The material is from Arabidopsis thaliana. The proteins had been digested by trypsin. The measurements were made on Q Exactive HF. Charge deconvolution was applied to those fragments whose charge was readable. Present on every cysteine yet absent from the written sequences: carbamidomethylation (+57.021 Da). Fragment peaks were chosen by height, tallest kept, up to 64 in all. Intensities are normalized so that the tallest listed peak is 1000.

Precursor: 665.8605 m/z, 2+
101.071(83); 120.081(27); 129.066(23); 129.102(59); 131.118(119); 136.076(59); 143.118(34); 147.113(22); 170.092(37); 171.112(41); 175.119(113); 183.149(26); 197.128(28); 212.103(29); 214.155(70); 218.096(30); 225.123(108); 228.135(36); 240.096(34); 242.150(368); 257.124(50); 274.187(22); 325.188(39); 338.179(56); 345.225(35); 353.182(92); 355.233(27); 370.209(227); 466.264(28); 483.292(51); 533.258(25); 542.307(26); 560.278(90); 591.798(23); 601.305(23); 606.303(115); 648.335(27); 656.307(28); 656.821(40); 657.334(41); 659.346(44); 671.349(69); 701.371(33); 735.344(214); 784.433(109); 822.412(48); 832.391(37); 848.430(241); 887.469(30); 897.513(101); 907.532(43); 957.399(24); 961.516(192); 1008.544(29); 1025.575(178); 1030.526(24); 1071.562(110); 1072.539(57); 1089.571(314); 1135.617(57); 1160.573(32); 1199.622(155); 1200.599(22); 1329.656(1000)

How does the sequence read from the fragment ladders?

The precursor appears at m/z 665.8605 with charge 2+; its neutral mass is 1329.706 Da.

From a start of water plus a proton (19.018), the y ions read from the C-terminal end:
y1 175.119: +156.101 = R
y2 274.187: +99.068 = V
y3 345.225: +71.038 = A
y5 606.303: +261.078 = a gap that could be C(+57.02) + T, or M(+15.99) + N
y6 735.344: +129.041 = E
y7 848.430: +113.086 = L/I
y8 961.516: +113.086 = L/I
y9 1089.571: +128.055 = Q
From the end of the y ladder to the whole peptide (MH+): 241.14 = a gap that could be L/I + Q

Here is the b series, read from the N-terminus and starting from a proton (1.007):
b2 242.150: +241.143 = a gap that could be L/I + Q
b3 370.209: +128.059 = Q
b4 483.292: +113.083 = L/I

That gives [241.143 Da]QLLE[261.078 Da]AVR; these steps do not settle the rest. Read L as L or I.

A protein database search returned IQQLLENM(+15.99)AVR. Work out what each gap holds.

241.143 Da is IQ, whose residues add up to 241.143.
261.078 Da is NM(+15.99), whose residues add up to 261.078.
Whole peptide: calculated 1329.707 Da, measured 1329.706.

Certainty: confident, 99%
Matched peaks:
101.071	immonium Q
143.118	internal AV-CO
171.112	internal AV
175.119	y1
214.155	a2
225.123	b2-NH3
242.150	b2
257.124	internal QQ
274.187	y2
345.225	y3
353.182	b3-NH3
355.233	internal QLL
370.209	b3
466.264	b4-NH3
483.292	b4
542.307	y5-CH4SO
606.303	y5
671.349	y6-CH4SO
735.344	y6
784.433	y7-CH4SO
848.430	y7
897.513	y8-CH4SO
961.516	y8
1025.575	y9-CH4SO
1071.562	y9-H2O
1072.539	y9-NH3
1089.571	y9
1199.622	y10-H2O
1200.599	y10-NH3